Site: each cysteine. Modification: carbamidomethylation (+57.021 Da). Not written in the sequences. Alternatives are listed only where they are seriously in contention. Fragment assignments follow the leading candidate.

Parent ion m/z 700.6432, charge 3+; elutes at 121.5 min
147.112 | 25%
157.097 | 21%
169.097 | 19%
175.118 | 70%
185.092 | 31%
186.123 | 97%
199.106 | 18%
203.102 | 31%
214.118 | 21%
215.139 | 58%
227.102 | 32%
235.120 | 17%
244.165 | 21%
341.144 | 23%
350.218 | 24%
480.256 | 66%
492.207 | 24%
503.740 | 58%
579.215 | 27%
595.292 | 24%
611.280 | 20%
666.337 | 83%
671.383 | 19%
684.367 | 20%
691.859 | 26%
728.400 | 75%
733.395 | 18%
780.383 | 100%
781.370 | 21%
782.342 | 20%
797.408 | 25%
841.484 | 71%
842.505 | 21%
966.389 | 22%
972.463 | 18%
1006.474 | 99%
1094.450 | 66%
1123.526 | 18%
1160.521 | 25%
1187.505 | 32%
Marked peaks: internal-AP at 169.097; y1 at 175.118; b2-H2O at 185.092; internal-PE-CO at 199.106; b2 at 203.102; internal-PE at 227.102; internal-PH at 235.120; internal-DQP at 341.144; y4 at 480.256; y8^2 at 503.740; internal-PHNDD at 579.215; y5 at 666.337; y6 at 780.383; b9 at 966.389; y8 at 1006.474; b10 at 1094.450
First choice: TTNAPHNDDQPENWSAFR
Match confidence: fairly high
Alternative assignments: none
Modified residues: none; Molecular formula: C89H126N28O32; Calculated mass: 2098.9093 Da; Share of listed intensity explained: 51%; Backbone bonds with an ion: 7 of 17; Protein: Fibrinogen C-terminal domain-containing protein (TRIADDRAFT_59881, B3S6P7); Position in protein: 103-120; Peptide ends: one end was not made by the enzyme; Order taken from the database: N3-D9, P11-E12, S15-F17

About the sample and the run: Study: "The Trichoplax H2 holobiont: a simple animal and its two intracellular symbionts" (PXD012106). In terms of species, the sample is from Trichoplax sp. H2. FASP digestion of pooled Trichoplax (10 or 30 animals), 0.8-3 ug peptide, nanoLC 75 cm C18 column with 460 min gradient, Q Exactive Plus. Recorded for this sample: material: whole animals. Peptides were generated by digestion with trypsin. The fragments were produced by HCD.